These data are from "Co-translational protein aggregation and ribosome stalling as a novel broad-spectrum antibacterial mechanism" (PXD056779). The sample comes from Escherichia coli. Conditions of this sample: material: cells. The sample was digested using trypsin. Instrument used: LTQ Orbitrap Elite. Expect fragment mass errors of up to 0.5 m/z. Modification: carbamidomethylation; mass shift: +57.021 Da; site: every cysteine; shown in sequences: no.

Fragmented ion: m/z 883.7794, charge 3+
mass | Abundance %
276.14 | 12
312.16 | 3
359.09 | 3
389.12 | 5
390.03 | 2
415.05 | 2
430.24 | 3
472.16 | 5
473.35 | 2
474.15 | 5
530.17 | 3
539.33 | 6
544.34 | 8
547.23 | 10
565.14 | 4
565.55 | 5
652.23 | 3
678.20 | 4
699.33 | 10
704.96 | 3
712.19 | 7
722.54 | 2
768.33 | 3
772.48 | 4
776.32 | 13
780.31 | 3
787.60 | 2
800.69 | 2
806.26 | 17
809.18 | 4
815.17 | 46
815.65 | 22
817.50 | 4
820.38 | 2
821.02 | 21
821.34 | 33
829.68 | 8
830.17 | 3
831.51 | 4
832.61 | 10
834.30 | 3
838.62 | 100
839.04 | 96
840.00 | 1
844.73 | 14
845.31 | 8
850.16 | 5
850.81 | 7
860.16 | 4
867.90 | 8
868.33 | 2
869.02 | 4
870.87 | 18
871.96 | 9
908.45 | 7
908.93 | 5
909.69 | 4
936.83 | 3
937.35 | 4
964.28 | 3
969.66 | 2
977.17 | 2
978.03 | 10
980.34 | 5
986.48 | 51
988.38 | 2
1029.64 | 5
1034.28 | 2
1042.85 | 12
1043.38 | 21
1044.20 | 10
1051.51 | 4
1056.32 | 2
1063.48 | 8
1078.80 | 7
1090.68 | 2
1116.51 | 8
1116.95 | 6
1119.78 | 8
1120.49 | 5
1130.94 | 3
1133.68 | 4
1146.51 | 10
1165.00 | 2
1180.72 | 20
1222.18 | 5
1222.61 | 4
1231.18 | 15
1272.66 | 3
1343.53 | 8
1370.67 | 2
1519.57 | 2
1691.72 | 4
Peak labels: 652.23 b5; 780.31 b6; 980.34 b8; 815.17 b13++; 908.45 b15++; 986.48 b17++; 1043.38 b18++; 1116.51 b19++; 1180.72 b20++; 1231.18 b21++; 547.23 y5-H2O; 806.26 b13-H2O++
Best hit: YLNFNQLSQYTEKADGVIFQTAV, 99%
Mods: none; Calculated monoisotopic mass: 2648.3122 Da; Share of listed intensity explained: 24%; Backbone bonds with an ion: 10 of 22; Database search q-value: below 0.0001; Organism: Escherichia coli; Observed mass: 2648.316 Da; Residues whose order the peaks leave open: Y1-N5, L7-S8, Q9-K13, A14-D15, G16-V17, A22-V23